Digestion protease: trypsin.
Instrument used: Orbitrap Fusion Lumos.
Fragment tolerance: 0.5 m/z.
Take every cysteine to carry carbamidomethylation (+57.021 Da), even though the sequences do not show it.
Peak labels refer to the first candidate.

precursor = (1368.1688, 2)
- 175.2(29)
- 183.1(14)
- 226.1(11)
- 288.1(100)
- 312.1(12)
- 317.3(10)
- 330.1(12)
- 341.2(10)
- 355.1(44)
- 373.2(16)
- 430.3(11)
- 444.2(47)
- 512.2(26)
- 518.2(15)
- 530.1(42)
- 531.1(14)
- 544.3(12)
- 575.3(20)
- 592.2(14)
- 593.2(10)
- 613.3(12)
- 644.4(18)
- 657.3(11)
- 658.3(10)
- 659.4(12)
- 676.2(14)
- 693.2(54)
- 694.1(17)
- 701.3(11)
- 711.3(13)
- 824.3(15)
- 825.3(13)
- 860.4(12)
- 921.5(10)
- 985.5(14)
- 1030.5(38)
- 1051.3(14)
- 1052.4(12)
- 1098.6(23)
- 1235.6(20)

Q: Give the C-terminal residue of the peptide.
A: It is arginine (R).

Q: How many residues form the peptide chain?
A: It contains 23 residues.

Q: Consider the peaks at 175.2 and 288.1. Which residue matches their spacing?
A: A difference of 112.9 is observed; it matches leucine or isoleucine (L/I), residue mass 113.1.

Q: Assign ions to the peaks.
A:
175.2	y1
288.1	y2
644.4	y5
985.5	y8
1098.6	y9
1235.6	y10
330.1	b3
444.2	b4
575.3	b5
676.2	b6
183.1	b2-H2O
312.1	b3-H2O
659.4	b6-NH3
1030.5	b9 or y17++

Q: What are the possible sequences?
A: (ac)-ASENMTPQEYIGHHLNNLQLDLR - firm

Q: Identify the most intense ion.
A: That peak, m/z 288.1, is y2: the last 2 residues (LR), charge 1+.

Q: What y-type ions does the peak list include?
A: y1, y2, y5, y8, y9 and y10.

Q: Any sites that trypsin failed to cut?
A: Zero missed sites.

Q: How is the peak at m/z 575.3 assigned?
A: The signal at m/z 575.3 is annotated b5: the first 5 residues (ASENM), charge 1+.